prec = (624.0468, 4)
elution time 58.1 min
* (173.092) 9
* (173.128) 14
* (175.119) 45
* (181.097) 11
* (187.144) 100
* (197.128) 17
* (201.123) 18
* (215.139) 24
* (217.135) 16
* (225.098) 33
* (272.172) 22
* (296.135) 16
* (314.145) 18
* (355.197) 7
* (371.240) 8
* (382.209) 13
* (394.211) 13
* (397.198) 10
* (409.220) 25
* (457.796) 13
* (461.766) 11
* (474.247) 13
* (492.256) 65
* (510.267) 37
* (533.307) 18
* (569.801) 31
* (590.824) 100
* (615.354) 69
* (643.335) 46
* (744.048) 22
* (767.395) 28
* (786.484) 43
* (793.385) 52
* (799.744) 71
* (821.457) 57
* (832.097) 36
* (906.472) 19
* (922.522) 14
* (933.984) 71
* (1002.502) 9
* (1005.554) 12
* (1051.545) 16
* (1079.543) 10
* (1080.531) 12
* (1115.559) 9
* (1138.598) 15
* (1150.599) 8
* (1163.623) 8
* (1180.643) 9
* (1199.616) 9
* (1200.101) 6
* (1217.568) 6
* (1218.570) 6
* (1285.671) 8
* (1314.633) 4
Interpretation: ATQLEQMKEDYSYIMETKER - 90%
Modifications: none; Formula: C106H169N27O38S2; Share of listed intensity explained: 11%; Bonds covered: 5 of 19; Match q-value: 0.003; Taxon: Mus musculus
Peak identities:
793.39 y6+
175.12 y1+
906.47 y7+
533.31 y4+
397.20 y6++
173.09 b2+
Probably co-isolated: HSALTIPPAAGPHPFASFHPGLNPLERER/5 at m/z 624.13, with b2+ 225.10, b3+ 296.14, b4+ 409.22, b5+ 510.27, y10+ 1180.64

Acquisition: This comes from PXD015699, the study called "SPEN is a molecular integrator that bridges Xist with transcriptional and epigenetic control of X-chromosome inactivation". Derived from Mus musculus. Sample details: material: nuclear extract; extract: GFP-trap immunoprecipitate. Digestion: trypsin. Fragment spectra were generated by HCD and measured on Q Exactive HF-X.